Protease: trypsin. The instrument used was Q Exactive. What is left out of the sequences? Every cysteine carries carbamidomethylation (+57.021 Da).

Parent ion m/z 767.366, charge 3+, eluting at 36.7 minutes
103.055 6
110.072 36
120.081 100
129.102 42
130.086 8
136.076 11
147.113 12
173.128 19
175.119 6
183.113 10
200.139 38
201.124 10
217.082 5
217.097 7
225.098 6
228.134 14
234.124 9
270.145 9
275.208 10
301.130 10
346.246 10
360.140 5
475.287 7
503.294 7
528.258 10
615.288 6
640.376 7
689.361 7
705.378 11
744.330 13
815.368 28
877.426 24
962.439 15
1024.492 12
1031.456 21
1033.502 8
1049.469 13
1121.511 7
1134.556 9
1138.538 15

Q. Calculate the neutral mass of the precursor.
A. 2299.076 Da, which is the difference m/z − 1.00728 multiplied by 3.

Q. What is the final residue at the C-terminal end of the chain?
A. K, lysine.

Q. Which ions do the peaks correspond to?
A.
| m/z | ion |
|---|---|
| 147.113 | y1 |
| 275.208 | y2 |
| 346.246 | y3 |
| 475.287 | y4 |
| 705.378 | y6 |
| 877.426 | y8 |
| 1024.492 | y9 |
| 1138.538 | y10 |
| 228.134 | b2 |
| 528.258 | b4 |
| 615.288 | b5 |
| 744.330 | b6 |
| 815.368 | b7 |
| 962.439 | b8 |
| 1049.469 | b9 |
| 129.102 | y1-18 |
| 130.086 | y1-17 |
| 1121.511 | y10-17 |
| 1031.456 | b9-18 |
| 200.139 | a2 |
| 173.128 | internal-SI-28 |
| 183.113 | internal-SI-18 |
| 201.124 | internal-SI |
| 217.082 | internal-SE |
| 225.098 | internal-HS |
| 301.130 | internal-YH |
| 360.140 | internal-TEE |
| 110.072 | Imm-H |
| 120.081 | Imm-F |
| 136.076 | Imm-Y |

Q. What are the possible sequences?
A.
1. NLYHSEAFSINFGDTEEAKK - high

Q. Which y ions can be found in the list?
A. y1, y2, y3, y4, y6, y8, y9 and y10.

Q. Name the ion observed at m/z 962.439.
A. The peak at m/z 962.439 belongs to b8, i.e. the first 8 residues (NLYHSEAF), charge 1+.